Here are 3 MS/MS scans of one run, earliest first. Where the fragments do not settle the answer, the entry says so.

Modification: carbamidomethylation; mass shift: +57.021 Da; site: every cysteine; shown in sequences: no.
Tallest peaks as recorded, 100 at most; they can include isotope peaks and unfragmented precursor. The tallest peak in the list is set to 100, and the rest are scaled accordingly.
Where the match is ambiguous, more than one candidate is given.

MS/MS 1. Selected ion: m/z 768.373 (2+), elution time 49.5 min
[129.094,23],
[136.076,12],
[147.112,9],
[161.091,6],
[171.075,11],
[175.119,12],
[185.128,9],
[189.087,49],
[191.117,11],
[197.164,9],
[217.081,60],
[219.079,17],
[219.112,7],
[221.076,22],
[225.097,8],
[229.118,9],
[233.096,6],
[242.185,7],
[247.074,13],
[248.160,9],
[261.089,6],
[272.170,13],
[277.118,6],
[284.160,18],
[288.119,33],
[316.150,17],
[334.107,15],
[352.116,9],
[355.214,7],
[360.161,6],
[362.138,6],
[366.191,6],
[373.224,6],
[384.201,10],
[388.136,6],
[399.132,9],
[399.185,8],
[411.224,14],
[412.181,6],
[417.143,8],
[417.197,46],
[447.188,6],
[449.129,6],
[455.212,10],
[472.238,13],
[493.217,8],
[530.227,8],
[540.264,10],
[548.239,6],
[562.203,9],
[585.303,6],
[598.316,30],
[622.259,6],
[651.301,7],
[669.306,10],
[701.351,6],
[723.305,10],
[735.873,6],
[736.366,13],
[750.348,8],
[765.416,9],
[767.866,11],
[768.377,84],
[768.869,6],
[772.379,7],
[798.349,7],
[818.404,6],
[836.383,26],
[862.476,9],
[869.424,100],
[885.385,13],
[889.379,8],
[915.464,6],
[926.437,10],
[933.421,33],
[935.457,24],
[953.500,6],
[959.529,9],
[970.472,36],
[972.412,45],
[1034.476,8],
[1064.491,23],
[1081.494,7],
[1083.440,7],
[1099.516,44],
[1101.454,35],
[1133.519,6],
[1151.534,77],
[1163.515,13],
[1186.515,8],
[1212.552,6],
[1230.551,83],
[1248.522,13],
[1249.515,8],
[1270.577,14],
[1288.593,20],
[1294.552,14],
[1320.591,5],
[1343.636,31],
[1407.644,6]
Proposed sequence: KLMETPANMM(+15.99)TPR
Match confidence: 50%
Next best: KLMETPANM(+15.99)MTPR (prob. 40%)
The site of the modification is ambiguous.
Ions assigned for the leading candidate:
| m/z | ion |
|---|---|
| 175.12 | y1 |
| 242.19 | b2 |
| 272.17 | y2 |
| 355.21 | b3-H2O |
| 373.22 | b3 |
| 585.30 | b5-H2O |
| 651.30 | y5 |
| 736.37 | parent-CH4SO++ |
| 836.38 | y7 |
| 869.42 | y8-CH4SO |
| 933.42 | y8 |
| 970.47 | y9-CH4SO |
| 1034.48 | y9 |
| 1099.52 | y10-CH4SO |
| 1163.52 | b10 |
| 1230.55 | y11-CH4SO |
| 1294.55 | y11 |
| 1343.64 | b12-H2O |
| 1407.64 | y12 |

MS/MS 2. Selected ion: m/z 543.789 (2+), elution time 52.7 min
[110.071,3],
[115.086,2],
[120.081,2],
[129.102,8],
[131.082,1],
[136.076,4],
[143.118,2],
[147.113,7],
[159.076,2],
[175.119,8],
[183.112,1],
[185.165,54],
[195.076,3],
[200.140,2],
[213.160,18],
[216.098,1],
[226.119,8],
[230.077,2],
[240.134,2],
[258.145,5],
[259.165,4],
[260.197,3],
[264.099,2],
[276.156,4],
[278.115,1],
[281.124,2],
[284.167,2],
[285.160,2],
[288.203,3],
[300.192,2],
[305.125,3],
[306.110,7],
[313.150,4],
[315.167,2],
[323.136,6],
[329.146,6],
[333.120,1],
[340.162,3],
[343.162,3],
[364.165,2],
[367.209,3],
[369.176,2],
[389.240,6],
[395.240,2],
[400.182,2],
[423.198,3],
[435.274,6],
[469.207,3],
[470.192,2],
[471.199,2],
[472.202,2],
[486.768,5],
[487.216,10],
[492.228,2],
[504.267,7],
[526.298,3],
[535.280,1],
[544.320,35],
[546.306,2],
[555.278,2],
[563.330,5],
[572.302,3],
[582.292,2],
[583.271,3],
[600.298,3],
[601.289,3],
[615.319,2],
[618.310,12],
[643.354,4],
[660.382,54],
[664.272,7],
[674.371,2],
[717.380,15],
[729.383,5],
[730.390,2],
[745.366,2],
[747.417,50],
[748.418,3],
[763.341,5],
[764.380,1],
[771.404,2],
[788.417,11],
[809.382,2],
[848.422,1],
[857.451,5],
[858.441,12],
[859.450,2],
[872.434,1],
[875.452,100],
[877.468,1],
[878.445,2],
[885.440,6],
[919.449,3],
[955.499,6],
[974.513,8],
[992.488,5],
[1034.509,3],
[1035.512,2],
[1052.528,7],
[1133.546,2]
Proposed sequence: NPQSPQFLR
Match confidence: 99%
Theoretical neutral mass: 1085.5618 Da
Stretches of unproven order: P2-Q3
Ions assigned:
| m/z | ion |
|---|---|
| 120.08 | imm(F) |
| 175.12 | y1 |
| 195.08 | b2-NH3 |
| 288.20 | y2 |
| 313.15 | internal PQS |
| 323.14 | b3-NH3 |
| 340.16 | b3 |
| 435.27 | y3 |
| 486.77 | y8++ |
| 535.28 | parent-NH3++ |
| 546.31 | y4-NH3 |
| 563.33 | y4 |
| 643.35 | y5-NH3 |
| 660.38 | y5 |
| 747.42 | y6 |
| 748.42 | y6 iso1 |
| 858.44 | y7-NH3 |
| 859.45 | y7-NH3 iso1 |
| 955.50 | y8-NH3 |
Apparently also in the isolation window: LVSAVNDIEK/2 at m/z 544.30, with y1 147.11, b2 213.16, y2 276.16, b3 300.19, y3 389.24, y4 504.27, y5 618.31, y6 717.38, y7 788.42, y8 875.45, y9 974.51

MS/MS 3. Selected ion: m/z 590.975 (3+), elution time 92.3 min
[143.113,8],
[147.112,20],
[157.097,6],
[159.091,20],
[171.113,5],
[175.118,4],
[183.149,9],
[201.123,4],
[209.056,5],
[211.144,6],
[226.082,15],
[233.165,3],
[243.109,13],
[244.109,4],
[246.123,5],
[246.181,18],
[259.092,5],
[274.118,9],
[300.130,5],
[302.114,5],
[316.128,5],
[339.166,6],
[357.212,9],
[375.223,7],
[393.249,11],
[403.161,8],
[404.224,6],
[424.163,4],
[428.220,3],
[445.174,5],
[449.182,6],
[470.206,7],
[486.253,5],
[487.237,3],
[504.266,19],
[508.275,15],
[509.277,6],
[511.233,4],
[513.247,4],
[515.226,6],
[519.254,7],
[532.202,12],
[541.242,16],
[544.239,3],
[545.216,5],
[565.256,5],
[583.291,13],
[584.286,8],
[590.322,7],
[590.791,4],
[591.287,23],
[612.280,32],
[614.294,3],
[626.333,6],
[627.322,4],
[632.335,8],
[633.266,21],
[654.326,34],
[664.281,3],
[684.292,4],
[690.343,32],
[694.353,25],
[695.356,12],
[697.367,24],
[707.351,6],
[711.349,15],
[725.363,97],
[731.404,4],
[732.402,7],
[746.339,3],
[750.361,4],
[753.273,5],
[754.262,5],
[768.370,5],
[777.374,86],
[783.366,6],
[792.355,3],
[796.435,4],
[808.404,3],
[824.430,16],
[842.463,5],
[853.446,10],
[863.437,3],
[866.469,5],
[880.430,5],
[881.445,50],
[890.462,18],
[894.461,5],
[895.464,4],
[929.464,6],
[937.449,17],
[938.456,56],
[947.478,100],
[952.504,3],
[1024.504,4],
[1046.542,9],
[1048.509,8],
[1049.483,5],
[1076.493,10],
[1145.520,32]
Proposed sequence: LPPGSMAAVGLSWEEVK
Match confidence: 99%
Theoretical neutral mass: 1769.9022 Da
Stretches of unproven order: L1-P2, P3-M6
Ions assigned:
| m/z | ion |
|---|---|
| 147.11 | y1 |
| 157.10 | internal VG |
| 159.09 | imm(W) |
| 171.11 | internal AV |
| 183.15 | a2 |
| 201.12 | internal LS |
| 211.14 | b2 |
| 246.12 | internal SW-CO |
| 246.18 | y2 |
| 259.09 | internal EE |
| 274.12 | internal SW |
| 316.13 | internal WE |
| 339.17 | internal PPGS |
| 357.21 | y3-H2O |
| 375.22 | y3 |
| 403.16 | internal SWE |
| 470.21 | internal PPGSM |
| 486.25 | y4-H2O |
| 487.24 | y4-NH3 |
| 504.27 | y4 |
| 515.23 | internal PGSMAA |
| 532.20 | internal SWEE |
| 541.24 | internal PPGSMA |
| 544.24 | internal WEEV |
| 583.29 | b6 |
| 626.33 | a7 |
| 654.33 | b7 |
| 690.34 | y5 |
| 697.37 | a8 |
| 707.35 | b8-H2O |
| 725.36 | b8 |
| 777.37 | y6 |
| 796.44 | a9 |
| 824.43 | b9 |
| 863.44 | b10-H2O |
| 881.45 | b10 |
| 890.46 | y7 |
| 929.46 | y8-H2O |
| 947.48 | y8 |
| 1046.54 | y9 |
Apparently also in the isolation window: NQGWWDFVK/2 at m/z 590.28, with b2 243.11, b3 300.13, y3 393.25, y4 508.28, y5 694.35, y6 880.43, y7 937.45

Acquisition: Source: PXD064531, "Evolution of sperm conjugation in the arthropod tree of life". The sample was digested using trypsin. Acquisition was done on Orbitrap Fusion Lumos.